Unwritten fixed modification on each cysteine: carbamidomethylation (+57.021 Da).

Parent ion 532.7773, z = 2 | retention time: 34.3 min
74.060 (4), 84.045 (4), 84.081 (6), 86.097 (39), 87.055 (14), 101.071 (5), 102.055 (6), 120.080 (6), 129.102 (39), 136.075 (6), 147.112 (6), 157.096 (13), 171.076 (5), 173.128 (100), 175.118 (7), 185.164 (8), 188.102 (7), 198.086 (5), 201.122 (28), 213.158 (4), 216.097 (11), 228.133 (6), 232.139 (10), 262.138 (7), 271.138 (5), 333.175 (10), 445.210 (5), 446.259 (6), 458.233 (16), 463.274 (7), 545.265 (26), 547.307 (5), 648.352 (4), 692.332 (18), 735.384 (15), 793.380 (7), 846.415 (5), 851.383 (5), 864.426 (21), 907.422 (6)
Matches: {"SLESTTLADK": "99%"}
Explained intensity: 60%
Bond coverage: 8 of 9
Organism: Sparus aurata
Residues whose order the peaks leave open: S1-L2
Fragment assignments:
| m/z | ion |
|---|---|
| 173.13 | a2 |
| 86.10 | immonium L/I |
| 129.10 | y1-H2O |
| 201.12 | b2 |
| 864.43 | y8 |
| 735.38 | y7 |
| 333.18 | y3 |
| 262.14 | y2 |
| 147.11 | y1 |
| 102.06 | immonium E |
| 84.08 | immonium K-NH3 |
| 446.26 | y4 |
| 846.42 | y8-H2O |
| 547.31 | y5 |
| 84.05 | immonium E-H2O |
| 648.35 | y6 |
| 74.06 | immonium T |
Likely interfering peptide: GVNTFSPEGR, charge 2, m/z 532.26; its peaks: b2 157.10, y1 175.12, y2 232.14, b3 271.14, y4 458.23, y5 545.27, y6 692.33, y7 793.38, y8 907.42

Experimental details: The biological material was derived from Sparus aurata. Sample conditions: material: skin mucus; treatment: repeated net-handling. The proteins had been digested by trypsin. Recorded on Q Exactive.